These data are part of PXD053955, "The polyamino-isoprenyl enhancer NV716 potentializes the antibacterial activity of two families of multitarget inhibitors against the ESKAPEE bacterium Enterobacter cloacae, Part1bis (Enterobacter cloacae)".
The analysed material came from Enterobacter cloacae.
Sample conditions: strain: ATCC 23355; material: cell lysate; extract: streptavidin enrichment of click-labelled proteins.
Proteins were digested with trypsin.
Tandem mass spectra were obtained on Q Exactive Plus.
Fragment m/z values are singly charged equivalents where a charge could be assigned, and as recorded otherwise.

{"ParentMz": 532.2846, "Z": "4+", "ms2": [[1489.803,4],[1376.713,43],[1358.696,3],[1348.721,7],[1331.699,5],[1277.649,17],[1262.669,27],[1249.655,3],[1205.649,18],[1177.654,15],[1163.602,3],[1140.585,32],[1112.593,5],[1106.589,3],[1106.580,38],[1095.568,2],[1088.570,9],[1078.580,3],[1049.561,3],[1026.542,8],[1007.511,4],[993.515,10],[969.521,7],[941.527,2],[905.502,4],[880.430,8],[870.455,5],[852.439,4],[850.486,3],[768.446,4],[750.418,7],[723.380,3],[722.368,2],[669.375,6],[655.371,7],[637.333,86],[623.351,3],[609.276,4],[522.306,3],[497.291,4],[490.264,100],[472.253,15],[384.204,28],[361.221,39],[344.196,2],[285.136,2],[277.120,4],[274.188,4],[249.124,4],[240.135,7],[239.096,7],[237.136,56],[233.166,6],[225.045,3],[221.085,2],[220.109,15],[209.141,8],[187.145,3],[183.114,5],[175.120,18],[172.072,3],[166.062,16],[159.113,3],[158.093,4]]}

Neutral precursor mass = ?
It is 2125.109 Da, since (m/z − 1.00728) × 4 gives that value.

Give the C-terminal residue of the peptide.
Arginine, R.

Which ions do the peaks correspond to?
175.120 -> y1 +R, 274.188 -> y2 +V, 361.221 -> y3 +S, 490.264 -> y4 +E, 637.333 -> y5 +F, 750.418 -> y6 +L, 1358.696 -> y13, 237.136 -> b2 +VH, 384.204 -> b3 +F, 497.291 -> b4 +I, 768.446 -> b7 +SAL, 905.502 -> b8 +H, 1049.561 -> b10 +GS, 1106.580 -> b11 +G, 1205.649 -> b12 +V, 1262.669 -> b13 +G, 1376.713 -> b14 +N, 1489.803 -> b15 +L, 158.093 -> y1-17, 344.196 -> y3-17, 472.253 -> y4-18, 1088.570 -> b11-18, 209.141 -> a2, 1078.580 -> a11, 1177.654 -> a12, 1348.721 -> a14, 172.072 -> internal-GN, 249.124 -> internal-FE-28, 277.120 -> internal-FE, 285.136 -> internal-HF

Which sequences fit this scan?
VHFISALHGSGVGNLFESVR
Probability correct: 99%

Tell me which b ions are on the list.
b2, b3, b4, b7, b8, b10, b11, b12, b13, b14 and b15.

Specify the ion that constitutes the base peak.
The peak at m/z 490.264 is y4: the last 4 residues (ESVR), charge 1+.